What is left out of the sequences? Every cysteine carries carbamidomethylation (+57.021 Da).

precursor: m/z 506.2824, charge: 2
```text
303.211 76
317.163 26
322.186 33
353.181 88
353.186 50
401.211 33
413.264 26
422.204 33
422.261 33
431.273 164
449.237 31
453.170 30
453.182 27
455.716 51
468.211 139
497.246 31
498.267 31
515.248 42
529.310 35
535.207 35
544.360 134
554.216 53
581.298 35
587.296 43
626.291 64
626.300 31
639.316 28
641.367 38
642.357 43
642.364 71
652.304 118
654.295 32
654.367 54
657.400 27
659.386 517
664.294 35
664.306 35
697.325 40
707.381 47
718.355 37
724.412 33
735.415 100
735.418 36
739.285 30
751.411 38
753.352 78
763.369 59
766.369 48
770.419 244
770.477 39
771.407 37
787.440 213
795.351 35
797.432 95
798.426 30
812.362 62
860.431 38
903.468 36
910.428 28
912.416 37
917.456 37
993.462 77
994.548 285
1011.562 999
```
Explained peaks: y2 (303.211); b3 (353.181); y3-H2O (413.264); y3 (431.273); b4 (468.211); y4 (544.360); b5 (581.298); y5-H2O (641.367); y5-NH3 (642.357); y5 (659.386); y6-NH3 (770.419); y6 (787.440); p (1011.562)
Matches:
1. (pyro)-QLQDLQKR 99%
Monoisotopic mass: 1010.5509 Da
Precursor error: -0.6 ppm
Cleavages seen: 5 of 7
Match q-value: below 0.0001
Neutral mass: 1010.550 Da
Order taken from the database: Q1-L2, K7-R8

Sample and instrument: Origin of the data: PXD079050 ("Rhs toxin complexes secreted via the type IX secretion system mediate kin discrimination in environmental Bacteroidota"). Derived from Chryseobacterium nematophagum. Sample conditions: material: culture supernatant (secreted proteins); time: overnight culture; extract: TCA precipitation. Cleavage enzyme: trypsin. Instrument: timsTOF HT.